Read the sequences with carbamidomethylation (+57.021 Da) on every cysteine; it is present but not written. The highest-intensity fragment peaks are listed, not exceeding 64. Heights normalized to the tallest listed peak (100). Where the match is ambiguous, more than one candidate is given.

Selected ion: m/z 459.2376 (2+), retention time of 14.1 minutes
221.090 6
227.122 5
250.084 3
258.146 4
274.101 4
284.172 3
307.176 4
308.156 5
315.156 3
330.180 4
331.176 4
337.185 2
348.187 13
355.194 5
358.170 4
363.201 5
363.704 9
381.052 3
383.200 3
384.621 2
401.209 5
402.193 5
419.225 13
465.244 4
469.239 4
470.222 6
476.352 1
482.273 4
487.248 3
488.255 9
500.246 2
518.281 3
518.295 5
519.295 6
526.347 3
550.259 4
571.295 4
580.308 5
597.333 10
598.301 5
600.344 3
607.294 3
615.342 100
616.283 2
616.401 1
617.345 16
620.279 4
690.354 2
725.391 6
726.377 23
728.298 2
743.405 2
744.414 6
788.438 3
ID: SSQPVASNK
Confidence in the match: 99%
Not ruled out: n/a
Modified residues: none | Chemical formula: C37H64N12O15 | Matched intensity: 56% | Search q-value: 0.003 | Residues whose order the peaks leave open: S7-K9
Fragment matches: 348.19 [y3], 419.23 [y4], 518.30 [y5], 615.34 [y6], 743.41 [y7], 330.18 [y3-H2O], 401.21 [y4-H2O], 402.19 [y4-NH3], 597.33 [y6-H2O], 725.39 [y7-H2O], 726.38 [y7-NH3], 363.20 [y7-H2O 2+], 258.15 [internal-VAS], 355.19 [internal-PVAS], 469.24 [internal-PVASN]

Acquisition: The sample was sourced from Flavobacterium johnsoniae. Enzyme: trypsin. Acquisition instrument: timsTOF Pro.